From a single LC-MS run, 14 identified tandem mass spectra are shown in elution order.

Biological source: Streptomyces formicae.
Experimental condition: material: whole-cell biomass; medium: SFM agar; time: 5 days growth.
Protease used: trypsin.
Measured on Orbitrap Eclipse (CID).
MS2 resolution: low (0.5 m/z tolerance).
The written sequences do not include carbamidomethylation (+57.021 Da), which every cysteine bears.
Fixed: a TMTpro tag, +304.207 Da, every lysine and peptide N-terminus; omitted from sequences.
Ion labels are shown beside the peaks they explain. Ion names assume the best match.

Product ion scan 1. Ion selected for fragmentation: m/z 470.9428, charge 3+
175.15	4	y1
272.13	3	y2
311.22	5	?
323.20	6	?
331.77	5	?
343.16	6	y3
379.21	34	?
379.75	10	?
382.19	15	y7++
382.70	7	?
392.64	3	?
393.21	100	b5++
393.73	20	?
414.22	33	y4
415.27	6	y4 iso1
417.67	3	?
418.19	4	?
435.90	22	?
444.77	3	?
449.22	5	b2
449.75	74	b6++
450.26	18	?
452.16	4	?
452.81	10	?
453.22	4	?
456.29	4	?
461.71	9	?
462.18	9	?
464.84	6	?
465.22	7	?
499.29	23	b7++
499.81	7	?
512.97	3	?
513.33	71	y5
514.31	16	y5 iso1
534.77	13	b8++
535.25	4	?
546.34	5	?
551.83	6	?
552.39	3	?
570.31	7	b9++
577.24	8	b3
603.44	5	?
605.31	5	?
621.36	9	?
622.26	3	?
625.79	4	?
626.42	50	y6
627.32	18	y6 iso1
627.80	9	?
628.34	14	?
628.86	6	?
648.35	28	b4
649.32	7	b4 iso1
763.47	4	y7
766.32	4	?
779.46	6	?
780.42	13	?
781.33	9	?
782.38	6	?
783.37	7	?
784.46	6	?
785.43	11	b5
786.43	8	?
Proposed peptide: SGQAHLVAAPR, 0.99

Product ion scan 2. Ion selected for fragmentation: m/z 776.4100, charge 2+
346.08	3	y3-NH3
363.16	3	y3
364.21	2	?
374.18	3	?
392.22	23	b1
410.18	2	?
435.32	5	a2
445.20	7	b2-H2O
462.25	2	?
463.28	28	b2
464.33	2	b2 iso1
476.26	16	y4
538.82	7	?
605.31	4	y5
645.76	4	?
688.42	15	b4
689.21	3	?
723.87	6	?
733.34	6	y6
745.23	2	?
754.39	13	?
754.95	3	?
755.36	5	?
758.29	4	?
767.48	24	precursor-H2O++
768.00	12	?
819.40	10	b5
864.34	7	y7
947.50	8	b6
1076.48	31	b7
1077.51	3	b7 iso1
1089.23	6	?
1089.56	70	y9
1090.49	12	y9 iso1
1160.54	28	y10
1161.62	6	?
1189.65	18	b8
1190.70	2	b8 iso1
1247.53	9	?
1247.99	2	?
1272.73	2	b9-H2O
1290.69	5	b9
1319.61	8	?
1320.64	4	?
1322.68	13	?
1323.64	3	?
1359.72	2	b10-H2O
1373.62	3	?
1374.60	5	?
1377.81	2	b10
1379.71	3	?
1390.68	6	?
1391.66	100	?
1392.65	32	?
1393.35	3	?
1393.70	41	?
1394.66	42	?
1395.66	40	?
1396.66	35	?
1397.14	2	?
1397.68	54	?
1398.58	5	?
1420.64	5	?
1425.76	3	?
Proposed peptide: SAPQMQEITSR, 0.99

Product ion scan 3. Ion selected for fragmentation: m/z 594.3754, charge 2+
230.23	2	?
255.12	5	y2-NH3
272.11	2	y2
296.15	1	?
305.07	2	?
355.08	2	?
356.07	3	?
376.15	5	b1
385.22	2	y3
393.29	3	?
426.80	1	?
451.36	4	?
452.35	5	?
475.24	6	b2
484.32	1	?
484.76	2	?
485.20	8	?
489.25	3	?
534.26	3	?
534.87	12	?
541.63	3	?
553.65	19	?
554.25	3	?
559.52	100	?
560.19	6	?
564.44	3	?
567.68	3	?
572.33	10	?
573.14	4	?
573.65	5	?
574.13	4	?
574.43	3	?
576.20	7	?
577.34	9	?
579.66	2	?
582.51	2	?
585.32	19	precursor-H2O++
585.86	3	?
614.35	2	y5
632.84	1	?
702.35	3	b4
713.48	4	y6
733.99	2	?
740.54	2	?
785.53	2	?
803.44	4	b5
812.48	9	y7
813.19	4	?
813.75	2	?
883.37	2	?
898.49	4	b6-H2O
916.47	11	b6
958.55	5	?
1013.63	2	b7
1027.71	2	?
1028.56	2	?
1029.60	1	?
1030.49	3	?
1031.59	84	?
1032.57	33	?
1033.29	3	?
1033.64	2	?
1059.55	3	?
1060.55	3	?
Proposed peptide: AVVQTLPR, 0.90

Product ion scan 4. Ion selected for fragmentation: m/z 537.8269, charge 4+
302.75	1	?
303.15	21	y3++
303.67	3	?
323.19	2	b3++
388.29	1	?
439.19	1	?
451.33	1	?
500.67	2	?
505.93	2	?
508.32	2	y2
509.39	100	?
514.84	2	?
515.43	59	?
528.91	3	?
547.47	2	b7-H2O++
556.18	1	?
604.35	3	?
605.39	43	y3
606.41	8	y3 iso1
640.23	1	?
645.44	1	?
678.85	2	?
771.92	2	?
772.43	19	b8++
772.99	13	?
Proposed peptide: QLVSYDTKPGK, 0.90

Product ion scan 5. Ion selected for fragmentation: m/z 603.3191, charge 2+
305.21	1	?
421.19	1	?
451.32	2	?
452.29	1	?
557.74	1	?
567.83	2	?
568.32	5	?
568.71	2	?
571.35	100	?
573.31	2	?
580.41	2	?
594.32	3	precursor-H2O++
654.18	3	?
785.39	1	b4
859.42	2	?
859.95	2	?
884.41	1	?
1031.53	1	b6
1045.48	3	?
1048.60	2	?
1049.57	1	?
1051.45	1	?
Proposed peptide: FGM[Oxidation]EVFR, 0.90

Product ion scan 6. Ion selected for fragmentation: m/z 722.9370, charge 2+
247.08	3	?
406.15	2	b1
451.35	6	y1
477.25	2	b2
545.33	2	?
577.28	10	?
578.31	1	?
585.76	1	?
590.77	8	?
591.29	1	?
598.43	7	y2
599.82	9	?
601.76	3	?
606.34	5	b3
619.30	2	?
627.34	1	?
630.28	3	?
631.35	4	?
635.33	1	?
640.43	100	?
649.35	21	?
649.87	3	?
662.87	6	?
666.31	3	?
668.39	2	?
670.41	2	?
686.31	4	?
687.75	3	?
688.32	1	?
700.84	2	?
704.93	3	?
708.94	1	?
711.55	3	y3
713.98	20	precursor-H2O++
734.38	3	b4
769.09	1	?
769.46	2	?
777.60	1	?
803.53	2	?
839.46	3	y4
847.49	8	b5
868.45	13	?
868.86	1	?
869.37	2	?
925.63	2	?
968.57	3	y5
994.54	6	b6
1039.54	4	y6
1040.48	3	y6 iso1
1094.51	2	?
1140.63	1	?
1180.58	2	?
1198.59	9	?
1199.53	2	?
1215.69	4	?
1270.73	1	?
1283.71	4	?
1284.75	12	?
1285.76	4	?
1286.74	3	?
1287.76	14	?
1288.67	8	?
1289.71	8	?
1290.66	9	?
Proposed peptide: TAEQLFK, 0.90

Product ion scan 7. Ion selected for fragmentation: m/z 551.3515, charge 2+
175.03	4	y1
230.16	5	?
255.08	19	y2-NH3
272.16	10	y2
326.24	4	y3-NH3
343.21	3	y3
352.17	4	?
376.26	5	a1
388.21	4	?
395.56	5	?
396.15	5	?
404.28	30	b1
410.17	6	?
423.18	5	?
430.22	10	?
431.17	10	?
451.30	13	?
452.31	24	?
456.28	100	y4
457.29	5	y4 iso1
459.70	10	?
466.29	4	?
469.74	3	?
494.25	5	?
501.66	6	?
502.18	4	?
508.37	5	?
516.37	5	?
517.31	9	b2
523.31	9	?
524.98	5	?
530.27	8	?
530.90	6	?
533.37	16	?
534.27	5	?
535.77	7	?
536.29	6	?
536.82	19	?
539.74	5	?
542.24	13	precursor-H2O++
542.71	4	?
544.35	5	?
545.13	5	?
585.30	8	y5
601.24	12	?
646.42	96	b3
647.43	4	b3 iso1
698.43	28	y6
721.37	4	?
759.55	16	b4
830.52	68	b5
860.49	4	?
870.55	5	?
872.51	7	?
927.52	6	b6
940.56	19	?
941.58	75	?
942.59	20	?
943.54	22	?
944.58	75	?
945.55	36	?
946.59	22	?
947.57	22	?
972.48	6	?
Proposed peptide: VLELAPR, 0.99

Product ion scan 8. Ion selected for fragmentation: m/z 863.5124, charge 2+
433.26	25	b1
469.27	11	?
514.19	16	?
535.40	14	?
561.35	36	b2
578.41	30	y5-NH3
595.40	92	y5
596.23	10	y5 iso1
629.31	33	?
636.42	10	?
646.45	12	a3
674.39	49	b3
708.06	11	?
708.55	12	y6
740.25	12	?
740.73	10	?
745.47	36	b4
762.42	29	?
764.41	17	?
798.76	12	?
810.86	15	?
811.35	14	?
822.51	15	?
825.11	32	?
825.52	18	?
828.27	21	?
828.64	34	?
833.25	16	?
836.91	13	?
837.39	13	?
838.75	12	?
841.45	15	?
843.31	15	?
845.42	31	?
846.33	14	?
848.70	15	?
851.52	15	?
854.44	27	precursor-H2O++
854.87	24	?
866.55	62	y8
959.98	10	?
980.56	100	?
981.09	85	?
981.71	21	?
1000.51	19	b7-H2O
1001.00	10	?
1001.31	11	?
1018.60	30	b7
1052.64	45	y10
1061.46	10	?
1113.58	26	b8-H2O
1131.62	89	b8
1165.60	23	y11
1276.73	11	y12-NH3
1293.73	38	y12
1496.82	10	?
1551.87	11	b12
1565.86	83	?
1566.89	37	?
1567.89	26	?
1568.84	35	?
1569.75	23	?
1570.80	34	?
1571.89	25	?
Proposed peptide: QQLADGTLPPLLR, 0.99

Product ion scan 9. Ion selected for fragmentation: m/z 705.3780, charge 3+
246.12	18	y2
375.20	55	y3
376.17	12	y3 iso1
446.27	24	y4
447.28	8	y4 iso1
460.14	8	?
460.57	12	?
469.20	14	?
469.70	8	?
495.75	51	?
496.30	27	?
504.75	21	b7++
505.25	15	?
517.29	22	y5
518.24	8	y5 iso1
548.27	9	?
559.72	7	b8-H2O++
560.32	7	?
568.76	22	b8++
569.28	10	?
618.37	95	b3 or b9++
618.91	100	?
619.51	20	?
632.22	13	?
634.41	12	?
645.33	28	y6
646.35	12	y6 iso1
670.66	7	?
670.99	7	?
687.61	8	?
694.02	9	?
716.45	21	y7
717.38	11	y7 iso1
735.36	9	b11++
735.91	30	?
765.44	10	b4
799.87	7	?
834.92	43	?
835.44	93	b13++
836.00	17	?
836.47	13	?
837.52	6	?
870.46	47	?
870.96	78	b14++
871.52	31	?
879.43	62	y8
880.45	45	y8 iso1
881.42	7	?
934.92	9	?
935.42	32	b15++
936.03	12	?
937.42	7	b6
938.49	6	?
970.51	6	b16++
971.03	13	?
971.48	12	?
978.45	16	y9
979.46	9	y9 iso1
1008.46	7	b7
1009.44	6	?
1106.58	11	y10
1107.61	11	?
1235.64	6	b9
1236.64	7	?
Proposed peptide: EIAFATAQVYAQAAEAR, 0.99

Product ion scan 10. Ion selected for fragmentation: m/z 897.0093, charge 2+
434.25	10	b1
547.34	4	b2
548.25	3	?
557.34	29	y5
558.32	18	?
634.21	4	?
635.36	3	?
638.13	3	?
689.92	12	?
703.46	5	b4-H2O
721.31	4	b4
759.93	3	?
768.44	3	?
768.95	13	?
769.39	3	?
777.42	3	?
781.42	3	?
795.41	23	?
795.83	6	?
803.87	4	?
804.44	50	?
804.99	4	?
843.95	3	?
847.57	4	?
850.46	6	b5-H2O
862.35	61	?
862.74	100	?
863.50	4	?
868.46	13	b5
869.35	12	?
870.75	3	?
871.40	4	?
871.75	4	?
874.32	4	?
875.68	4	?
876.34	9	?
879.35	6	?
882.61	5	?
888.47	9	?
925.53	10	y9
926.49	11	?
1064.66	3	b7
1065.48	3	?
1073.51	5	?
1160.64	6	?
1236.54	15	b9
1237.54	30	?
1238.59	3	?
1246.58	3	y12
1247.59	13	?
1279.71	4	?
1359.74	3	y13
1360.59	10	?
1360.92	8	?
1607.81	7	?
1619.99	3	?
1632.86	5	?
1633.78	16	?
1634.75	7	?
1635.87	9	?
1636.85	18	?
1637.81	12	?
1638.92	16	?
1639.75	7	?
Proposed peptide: EISSFPVGDGIVLR, 0.90

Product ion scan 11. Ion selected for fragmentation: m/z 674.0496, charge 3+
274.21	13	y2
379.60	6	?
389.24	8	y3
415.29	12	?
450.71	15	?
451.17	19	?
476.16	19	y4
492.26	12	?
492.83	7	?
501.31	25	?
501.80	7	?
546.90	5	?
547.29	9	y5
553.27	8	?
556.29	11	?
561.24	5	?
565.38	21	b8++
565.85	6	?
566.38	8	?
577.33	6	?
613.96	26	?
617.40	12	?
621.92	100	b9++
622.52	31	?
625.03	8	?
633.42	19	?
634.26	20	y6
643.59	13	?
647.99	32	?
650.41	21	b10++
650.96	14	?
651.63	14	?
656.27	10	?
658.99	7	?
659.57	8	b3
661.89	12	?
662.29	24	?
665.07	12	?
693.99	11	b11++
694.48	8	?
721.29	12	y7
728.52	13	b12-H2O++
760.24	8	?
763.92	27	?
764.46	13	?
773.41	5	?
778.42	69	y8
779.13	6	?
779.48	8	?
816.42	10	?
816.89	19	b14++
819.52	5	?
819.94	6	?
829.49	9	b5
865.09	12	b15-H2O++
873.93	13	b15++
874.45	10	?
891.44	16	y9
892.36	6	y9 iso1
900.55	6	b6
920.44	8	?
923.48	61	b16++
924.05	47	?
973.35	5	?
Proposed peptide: LLQVAATQLGSSASDVR, 0.99

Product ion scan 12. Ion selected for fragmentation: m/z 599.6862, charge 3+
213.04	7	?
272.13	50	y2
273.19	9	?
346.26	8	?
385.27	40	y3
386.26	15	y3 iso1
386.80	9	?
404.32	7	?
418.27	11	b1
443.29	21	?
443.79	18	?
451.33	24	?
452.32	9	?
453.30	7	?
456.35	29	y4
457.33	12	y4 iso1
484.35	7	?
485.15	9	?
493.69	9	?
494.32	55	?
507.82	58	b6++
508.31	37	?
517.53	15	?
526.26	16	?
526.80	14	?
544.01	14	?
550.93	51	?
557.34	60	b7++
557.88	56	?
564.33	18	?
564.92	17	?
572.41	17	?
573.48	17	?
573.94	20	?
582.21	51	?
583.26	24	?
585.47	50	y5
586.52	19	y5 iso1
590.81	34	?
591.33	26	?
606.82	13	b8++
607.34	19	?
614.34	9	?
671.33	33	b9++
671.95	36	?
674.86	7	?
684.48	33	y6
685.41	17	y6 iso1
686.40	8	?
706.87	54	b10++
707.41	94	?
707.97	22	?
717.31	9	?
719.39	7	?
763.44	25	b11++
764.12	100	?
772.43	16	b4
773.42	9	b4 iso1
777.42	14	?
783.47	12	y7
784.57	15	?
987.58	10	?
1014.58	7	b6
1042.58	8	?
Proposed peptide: LPEQLEVVEALPR, 0.90

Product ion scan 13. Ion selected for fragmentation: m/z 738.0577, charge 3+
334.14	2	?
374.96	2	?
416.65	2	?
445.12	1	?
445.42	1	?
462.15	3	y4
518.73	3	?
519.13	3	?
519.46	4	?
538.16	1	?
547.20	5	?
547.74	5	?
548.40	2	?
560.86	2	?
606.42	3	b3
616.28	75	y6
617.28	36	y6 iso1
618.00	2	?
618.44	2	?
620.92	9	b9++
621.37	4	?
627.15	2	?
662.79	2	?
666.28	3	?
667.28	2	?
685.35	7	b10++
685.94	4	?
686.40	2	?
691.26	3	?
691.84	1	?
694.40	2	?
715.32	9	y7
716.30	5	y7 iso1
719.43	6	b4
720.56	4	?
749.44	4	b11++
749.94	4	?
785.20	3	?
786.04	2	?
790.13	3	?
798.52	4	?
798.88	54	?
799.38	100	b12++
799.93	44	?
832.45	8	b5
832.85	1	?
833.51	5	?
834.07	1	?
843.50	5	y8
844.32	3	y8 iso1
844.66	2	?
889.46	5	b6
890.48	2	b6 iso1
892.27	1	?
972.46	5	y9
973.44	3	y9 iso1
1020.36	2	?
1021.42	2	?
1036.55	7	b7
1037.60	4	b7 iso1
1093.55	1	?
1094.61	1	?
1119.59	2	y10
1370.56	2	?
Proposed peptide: DSVLLGFGFEQVPGSAER, 0.99

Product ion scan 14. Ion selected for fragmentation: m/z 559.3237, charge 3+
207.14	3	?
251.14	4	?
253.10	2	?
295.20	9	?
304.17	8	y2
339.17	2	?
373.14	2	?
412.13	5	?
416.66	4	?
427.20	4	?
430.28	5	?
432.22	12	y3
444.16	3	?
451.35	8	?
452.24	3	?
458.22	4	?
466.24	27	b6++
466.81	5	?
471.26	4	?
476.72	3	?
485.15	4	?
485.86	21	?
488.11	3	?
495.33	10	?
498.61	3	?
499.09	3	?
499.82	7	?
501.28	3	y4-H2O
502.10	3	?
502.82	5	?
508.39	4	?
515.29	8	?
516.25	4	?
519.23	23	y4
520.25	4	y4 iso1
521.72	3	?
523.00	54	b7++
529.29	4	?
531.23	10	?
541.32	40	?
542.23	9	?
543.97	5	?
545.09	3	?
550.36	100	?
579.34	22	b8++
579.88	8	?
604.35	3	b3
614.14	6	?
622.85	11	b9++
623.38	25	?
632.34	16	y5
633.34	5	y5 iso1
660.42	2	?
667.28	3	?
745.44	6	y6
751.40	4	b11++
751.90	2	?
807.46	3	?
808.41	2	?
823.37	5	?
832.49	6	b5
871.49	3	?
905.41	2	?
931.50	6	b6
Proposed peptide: GELLDVLLSQER, 0.90